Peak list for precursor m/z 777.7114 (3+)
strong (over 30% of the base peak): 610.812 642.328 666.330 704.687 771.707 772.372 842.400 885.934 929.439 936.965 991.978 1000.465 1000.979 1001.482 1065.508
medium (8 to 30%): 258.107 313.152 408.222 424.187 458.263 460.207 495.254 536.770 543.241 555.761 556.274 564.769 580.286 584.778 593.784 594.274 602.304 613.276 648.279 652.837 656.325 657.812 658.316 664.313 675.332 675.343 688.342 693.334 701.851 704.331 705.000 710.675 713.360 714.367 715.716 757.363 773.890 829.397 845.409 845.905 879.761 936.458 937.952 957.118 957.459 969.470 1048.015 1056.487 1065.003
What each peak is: b9-NH3 (1001.482) | y9 (929.439) | y8 (842.400) | y10 (1000.465) | y17++ (885.934) | y19++ (1000.979) | b12++ (666.330) | y6 (642.328) | y20++ isotope (1065.508) | precursor-H2O+++ (771.707) | y19-H2O++ (991.978) | b10-NH3++ (536.770) | b5-H2O (543.241) | b13++ (701.851) | y16++ (829.397) | b13-NH3++ (693.334) | y5 (495.254) | y11++ (564.769) | y7 (713.360) | b11-NH3++ (593.784) | b3-H2O (313.152) | y20-NH3++ (1056.487) | b11++ (602.304) | b6-H2O (656.325) | y18++ (936.458) | y20++ (1065.003) | b4 (460.207) | b16++ isotope (845.905) | b12-NH3++ isotope (658.316) | b12-NH3++ (657.812) | QE internal (258.107) | TIDK internal (458.263) | y12-NH3++ (613.276) | b16++ (845.409) | y4 (408.222) | y11-H2O++ (555.761)
Top hit: TTQETIDKTANQASEAFSGFGK (99%)
Modified residues: none
Elemental formula: C99H155N27O38
Calculated mass: 2330.1026 Da
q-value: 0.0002
Protein: Adipogenesis regulatory factor (JEQ12_013041, A0A835ZRK7)
Species: Ovis aries
Precursor neutral mass: 2330.112 Da
Order taken from the database: D7-N11, G19-K22

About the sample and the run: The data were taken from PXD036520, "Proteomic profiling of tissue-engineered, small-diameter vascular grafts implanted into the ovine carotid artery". The sample derives from Ovis aries. Protease: trypsin. Instrument used: timsTOF Pro.